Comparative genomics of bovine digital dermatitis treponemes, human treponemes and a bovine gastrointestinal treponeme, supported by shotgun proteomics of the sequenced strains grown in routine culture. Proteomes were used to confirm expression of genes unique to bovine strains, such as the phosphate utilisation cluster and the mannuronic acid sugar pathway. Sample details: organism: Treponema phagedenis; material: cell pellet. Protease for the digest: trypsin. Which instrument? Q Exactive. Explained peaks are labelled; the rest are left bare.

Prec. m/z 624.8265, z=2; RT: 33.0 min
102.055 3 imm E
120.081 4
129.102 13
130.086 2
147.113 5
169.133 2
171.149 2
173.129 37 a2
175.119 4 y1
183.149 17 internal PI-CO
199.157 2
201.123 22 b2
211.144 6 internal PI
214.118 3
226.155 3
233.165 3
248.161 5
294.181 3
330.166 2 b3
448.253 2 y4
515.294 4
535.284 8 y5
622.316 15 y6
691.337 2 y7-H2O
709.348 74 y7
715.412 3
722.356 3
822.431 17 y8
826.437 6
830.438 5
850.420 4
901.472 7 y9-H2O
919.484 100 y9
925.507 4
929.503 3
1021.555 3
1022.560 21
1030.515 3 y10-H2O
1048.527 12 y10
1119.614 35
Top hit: SLEPISSSSSVR
Probability: 99%
Error: +2.2 ppm | Bonds covered: 8 of 11 | Termini: one end was not made by the enzyme | Order taken from the database: S1-L2, S9-V11